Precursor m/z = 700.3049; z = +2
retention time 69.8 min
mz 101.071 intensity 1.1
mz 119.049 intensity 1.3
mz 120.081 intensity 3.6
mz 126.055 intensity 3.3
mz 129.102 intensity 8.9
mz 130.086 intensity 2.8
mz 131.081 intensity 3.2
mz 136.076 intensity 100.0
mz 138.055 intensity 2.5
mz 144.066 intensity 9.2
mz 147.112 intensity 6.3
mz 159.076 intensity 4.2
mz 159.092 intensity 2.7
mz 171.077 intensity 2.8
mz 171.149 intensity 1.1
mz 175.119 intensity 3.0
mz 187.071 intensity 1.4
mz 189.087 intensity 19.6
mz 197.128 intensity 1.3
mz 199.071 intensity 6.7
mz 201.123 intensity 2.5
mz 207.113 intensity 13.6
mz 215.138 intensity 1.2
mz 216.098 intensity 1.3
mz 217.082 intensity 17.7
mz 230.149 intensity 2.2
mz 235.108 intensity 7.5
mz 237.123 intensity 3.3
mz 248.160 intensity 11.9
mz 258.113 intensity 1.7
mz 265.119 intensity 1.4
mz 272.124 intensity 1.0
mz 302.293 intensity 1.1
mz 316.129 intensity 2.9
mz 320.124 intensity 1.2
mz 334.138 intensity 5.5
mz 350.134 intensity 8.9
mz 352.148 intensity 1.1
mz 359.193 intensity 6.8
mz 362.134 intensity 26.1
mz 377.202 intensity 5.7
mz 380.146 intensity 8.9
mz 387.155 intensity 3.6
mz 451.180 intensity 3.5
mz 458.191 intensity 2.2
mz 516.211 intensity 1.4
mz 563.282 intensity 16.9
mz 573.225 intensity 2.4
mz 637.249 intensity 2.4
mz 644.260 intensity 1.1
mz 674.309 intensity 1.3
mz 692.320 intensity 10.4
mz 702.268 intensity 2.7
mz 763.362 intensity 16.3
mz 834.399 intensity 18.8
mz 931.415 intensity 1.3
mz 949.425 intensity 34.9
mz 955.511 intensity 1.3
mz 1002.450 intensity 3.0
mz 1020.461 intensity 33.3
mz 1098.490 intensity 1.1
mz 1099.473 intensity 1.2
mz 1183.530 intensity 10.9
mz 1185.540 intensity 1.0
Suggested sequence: DTYADAAEWETK
Certainty: 99%
Other candidates: none close
PTMs: none | Elemental formula: C61H86N14O24 | Monoisotopic mass: 1398.5939 Da | Explained intensity: 87% | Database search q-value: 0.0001 | Neutral mass: 1398.595 Da | Stretches of unproven order: D1-T2
Peaks accounted for:
- 136.076: Imm-Y
- 949.425: y8
- 1020.461: y9
- 362.134: b3-H2O
- 189.087: a2
- 834.399: y7
- 217.082: b2
- 563.282: y4
- 763.362: y6
- 207.113: YA-CO internal
- 248.160: y2
- 1183.530: y10
- 692.320: y5
- 380.146: b3
- 129.102: y1-H2O
- 350.134: YAD internal
- 235.108: YA internal
- 359.193: y3-H2O
- 199.071: b2-H2O
- 147.112: y1
- 377.202: y3
- 159.076: AD-CO internal
- 451.180: b4
- 237.123: TY-CO internal
- 1002.450: y9-H2O
- 316.129: EW internal
- 130.086: y1-NH3
- 159.092: Imm-W
- 637.249: b6
- 230.149: y2-H2O
- 516.211: AEWE internal
- 265.119: TY internal
- 187.071: AD internal
- 931.415: y8-H2O
- 674.309: y5-H2O
- 352.148: a3
- 272.124: AAE internal

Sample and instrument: Enzyme used for proteolysis: trypsin.